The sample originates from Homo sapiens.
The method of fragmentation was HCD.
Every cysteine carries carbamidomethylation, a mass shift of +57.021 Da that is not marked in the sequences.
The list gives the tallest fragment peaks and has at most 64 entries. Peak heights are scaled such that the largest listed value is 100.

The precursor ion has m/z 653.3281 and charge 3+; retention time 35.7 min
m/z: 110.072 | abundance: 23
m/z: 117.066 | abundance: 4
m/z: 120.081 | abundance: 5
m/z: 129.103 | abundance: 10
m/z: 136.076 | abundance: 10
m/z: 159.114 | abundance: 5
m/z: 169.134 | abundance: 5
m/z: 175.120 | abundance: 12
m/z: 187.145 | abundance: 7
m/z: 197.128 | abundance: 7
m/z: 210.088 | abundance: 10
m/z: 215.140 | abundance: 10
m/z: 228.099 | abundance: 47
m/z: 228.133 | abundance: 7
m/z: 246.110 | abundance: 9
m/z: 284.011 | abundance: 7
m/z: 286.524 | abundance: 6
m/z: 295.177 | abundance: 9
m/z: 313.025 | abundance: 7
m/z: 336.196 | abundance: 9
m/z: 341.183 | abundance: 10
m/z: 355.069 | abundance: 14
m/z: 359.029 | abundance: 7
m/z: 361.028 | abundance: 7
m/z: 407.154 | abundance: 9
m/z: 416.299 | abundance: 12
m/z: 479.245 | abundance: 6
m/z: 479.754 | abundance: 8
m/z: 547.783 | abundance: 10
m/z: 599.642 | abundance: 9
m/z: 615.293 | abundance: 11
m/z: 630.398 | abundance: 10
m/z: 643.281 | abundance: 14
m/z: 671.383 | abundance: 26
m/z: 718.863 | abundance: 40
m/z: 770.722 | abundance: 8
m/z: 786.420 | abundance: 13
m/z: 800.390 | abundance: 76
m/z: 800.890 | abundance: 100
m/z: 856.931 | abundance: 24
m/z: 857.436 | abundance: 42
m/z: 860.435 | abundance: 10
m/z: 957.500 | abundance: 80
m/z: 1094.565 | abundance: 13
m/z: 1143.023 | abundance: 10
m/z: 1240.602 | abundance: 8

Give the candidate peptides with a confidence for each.
GSTLYDQVHPDDVDKLR
Reliability: 0.99

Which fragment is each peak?
m/z 175.120: y1
m/z 416.299: y3
m/z 630.398: y5
m/z 860.435: y7
m/z 957.500: y8
m/z 479.245: y8^2
m/z 1094.565: y9
m/z 547.783: y9^2
m/z 718.863: y12^2
m/z 800.390: y13^2
m/z 856.931: y14^2
m/z 246.110: b3
m/z 228.099: b3-H2O
m/z 341.183: b4-H2O
m/z 117.066: a2
m/z 187.145: internal TL-CO
m/z 197.128: internal TL-H2O
m/z 215.140: internal TL
m/z 228.133: internal QV
m/z 407.154: internal YDQ
m/z 110.072: Imm-H
m/z 136.076: Imm-Y
m/z 800.890: y13^2+i
m/z 857.436: y14^2+i

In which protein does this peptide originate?
Aryl hydrocarbon receptor nuclear translocator (ARNT, P27540), residues 206 to 222.

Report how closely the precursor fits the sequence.
We calculate m/z 653.3253, so the error is +4.3 ppm.

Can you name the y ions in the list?
y1, y3, y5, y7, y8, y9, y12, y13 and y14.

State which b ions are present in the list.
b3.